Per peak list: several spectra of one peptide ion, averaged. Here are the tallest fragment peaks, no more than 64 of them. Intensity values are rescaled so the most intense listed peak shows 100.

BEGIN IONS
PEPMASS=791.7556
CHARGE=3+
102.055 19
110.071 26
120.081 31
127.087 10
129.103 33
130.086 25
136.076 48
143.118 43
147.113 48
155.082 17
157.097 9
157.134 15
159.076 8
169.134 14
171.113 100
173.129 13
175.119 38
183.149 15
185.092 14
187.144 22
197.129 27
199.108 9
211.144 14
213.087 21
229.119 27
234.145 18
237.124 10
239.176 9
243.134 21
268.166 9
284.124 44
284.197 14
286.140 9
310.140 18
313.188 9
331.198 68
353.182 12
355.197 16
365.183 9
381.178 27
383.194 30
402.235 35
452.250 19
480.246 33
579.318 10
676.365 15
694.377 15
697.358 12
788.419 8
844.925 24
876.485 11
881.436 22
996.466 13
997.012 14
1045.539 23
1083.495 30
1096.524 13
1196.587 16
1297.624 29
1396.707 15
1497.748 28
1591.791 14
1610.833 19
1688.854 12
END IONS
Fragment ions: 147.113 is y1 +K | 234.145 is y2 +S | 331.198 is y3 +P | 402.235 is y4 +A | 881.436 is y9 | 996.466 is y10 +D | 1083.495 is y11 +S | 1196.587 is y12 +L | 1297.624 is y13 +T | 1396.707 is y14 +V | 1497.748 is y15 +T | 1610.833 is y16 +L | 997.012 is y20 2+ | 1045.539 is y21 2+ +P | 697.358 is y21 3+ | 171.113 is b2 +VA | 284.197 is b3 +L | 129.103 is y1-H2O | 130.086 is y1-NH3 | 313.188 is y3-H2O | 157.097 is y3-H2O 2+ | 353.182 is y7-H2O 2+ | 143.118 is a2 | 159.076 is AS internal | 183.149 is LP-CO internal | 185.092 is PS internal | 211.144 is LP internal | 213.087 is PD internal | 284.124 is PDA internal | 286.140 is DAV internal | 310.140 is PPD internal | 381.178 is PPDA internal | 383.194 is PDAV internal | 480.246 is PPDAV internal
Putative peptide: VALPPDAVLTVTLSDASLADAPSK and a sodium ion in place of a proton (+21.982 Da), position not fixed by the fragments [very strong, 99%]
Taxon: Escherichia coli

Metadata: The sample derives from Escherichia coli. Peptide fragmentation: HCD.